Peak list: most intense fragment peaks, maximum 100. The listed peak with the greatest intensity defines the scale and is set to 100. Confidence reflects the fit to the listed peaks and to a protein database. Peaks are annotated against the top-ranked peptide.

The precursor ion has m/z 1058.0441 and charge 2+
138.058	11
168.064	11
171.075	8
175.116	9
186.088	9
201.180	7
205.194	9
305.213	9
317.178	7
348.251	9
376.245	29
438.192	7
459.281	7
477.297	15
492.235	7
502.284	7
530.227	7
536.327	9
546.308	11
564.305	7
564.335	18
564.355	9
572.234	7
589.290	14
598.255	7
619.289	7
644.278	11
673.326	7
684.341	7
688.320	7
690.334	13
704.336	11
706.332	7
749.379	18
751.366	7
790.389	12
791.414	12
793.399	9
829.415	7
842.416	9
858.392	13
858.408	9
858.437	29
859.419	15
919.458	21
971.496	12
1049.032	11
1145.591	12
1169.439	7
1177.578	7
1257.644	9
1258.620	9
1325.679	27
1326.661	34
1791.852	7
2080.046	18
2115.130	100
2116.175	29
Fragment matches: 175.12 = y1, 492.24 = y4, 589.29 = y5, 690.33 = y6, 858.44 = y8, 971.50 = y9, 1325.68 = y12, 376.25 = b1, 477.30 = b2, 564.34 = b3, 1257.64 = b9, 673.33 = y6-NH3, 459.28 = b2-H2O, 546.31 = b3-H2O, 348.25 = a1, 536.33 = a3, 1049.03 = parent-H2O^2
Best hit: (+304.21)-ATSPEPQELPATPSTER (near certain)
Modified residues: an iTRAQ 8-plex tag on the N-terminus
Formula: C83[13C]7H147N24[15N]O33
Calculated mass: 2114.0798 Da
Explained intensity: 31%
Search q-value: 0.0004

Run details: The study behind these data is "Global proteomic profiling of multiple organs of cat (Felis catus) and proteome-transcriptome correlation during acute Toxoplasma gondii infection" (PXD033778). The origin of the sample is Felis catus. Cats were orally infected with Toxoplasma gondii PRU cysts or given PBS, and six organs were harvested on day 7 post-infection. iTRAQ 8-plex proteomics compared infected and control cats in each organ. The sample: time: 7 days post-infection. Digestion was done with trypsin. Spectra were acquired on TripleTOF 5600.